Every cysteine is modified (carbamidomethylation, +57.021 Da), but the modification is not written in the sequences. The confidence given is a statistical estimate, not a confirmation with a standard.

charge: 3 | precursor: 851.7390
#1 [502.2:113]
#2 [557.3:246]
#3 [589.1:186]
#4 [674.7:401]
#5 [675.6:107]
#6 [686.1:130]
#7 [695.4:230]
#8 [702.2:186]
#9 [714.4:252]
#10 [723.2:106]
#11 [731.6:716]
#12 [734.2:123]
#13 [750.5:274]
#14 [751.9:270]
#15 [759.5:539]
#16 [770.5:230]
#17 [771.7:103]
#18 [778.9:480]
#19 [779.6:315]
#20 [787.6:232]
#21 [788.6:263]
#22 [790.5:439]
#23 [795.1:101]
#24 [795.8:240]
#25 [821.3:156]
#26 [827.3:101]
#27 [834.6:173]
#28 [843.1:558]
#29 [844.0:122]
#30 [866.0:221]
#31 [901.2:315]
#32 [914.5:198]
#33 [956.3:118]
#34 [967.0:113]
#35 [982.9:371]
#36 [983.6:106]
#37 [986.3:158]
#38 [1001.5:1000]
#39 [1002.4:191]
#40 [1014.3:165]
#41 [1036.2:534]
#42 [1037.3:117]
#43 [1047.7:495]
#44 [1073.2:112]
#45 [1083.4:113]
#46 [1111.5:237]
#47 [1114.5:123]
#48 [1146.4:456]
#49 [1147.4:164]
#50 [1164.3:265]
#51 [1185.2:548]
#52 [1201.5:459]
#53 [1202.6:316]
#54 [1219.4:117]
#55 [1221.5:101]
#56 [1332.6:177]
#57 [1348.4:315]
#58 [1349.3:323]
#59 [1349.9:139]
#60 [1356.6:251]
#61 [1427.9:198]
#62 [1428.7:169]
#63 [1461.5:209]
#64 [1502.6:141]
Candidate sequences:
#1 AIFGAEYANVQPHSGSQANMAAYR | 99%
Molecular formula: C111H165N33O35S
Monoisotopic mass: 2552.1867 Da
Precursor mass error: +3.3 ppm
Backbone bonds with an ion: 10 of 23
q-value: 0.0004
Protein's organism: Trichococcus patagoniensis
Neutral mass: 2552.195 Da
Stretches of unproven order: A1-I2, G4-A5, N9-V10, P12-G15, S16-A21, A22-R24
Peak labels: 695.4 -> y13²⁺; 759.5 -> y14²⁺; 866.0 -> y16²⁺; 901.2 -> y17²⁺; 982.9 -> y18²⁺; 1047.7 -> y19²⁺; 1111.5 -> y21²⁺; 1185.2 -> y22²⁺; 790.5 -> y22³⁺; 589.1 -> b6; 1036.2 -> b10; 1164.3 -> b11; 771.7 -> b15²⁺; 1073.2 -> b21²⁺; 1146.4 -> b11-H2O; 734.2 -> b7-H2O or b14-H2O²⁺; 1147.4 -> b11-H2O M+1

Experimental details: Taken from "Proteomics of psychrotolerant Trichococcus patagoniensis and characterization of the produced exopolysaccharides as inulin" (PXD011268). Species: Trichococcus patagoniensis. Digested with trypsin. The spectra come from LTQ Orbitrap, and fragmentation was by CID. Expect fragment mass errors of up to 0.5 m/z.